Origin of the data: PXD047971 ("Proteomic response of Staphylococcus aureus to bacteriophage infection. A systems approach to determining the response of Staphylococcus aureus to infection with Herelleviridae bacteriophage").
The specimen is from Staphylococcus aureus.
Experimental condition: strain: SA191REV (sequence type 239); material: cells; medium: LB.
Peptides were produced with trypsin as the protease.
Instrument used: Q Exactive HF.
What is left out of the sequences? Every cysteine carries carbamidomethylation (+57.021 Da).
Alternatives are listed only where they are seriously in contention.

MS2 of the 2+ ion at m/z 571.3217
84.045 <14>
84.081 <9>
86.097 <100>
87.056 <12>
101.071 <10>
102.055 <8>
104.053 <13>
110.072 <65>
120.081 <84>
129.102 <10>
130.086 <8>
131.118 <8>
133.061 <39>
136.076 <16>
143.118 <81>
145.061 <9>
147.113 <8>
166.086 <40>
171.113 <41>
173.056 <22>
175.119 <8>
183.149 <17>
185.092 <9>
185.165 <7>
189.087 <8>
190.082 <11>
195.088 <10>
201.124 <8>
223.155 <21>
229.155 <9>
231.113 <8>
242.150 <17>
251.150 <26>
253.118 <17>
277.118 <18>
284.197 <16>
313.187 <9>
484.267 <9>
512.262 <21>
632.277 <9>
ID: AVLLLHGFTGN
Probability: 98%
Alternatives: none close
Monoisotopic mass: 1140.6291 Da
Share of listed intensity explained: 63%
Backbone bonds with an ion: 5 of 10
Termini: one end was not made by the enzyme
Stretches of unproven order: A1-V2, H6-T9
Interpreted peaks: 86.097 imm. L/I, 87.056 imm. N, 110.072 imm. H, 120.081 imm. F, 133.061 y1, 143.118 a2, 171.113 b2, 173.056 y2-17, 190.082 y2, 195.088 internal-HG, 223.155 internal-LH-28, 251.150 internal-LH, 284.197 b3, 632.277 y6